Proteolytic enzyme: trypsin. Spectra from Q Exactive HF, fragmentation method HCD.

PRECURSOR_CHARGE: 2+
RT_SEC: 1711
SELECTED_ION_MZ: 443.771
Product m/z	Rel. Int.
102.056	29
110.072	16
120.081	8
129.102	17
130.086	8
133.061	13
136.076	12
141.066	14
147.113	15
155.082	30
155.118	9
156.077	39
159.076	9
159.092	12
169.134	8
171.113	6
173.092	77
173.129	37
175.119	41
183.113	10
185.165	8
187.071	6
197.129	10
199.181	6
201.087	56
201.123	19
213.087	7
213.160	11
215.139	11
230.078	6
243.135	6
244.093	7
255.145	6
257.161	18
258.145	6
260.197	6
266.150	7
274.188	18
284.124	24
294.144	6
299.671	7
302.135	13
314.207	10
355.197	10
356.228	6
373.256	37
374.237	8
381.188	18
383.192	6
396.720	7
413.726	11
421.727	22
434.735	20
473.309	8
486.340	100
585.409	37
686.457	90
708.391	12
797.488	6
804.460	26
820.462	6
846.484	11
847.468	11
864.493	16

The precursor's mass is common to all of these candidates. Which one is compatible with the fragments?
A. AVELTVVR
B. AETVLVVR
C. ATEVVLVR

Choice B, AETVLVVR.

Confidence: 0.99
Ions assigned:
ion	m/z
immonium E	102.056
a2	173.092
TV-CO internal	173.129
y1	175.119
TV-H2O internal	183.113
VL-CO internal	185.165
b2	201.087
TV internal	201.123
VL internal	213.160
y2-NH3	257.161
y2	274.188
b3-H2O	284.124
b3	302.135
TVL internal	314.207
y3-NH3	356.228
y3	373.256
b4-H2O	383.192
y4	486.340
y5	585.409
y6	686.457
y7-H2O	797.488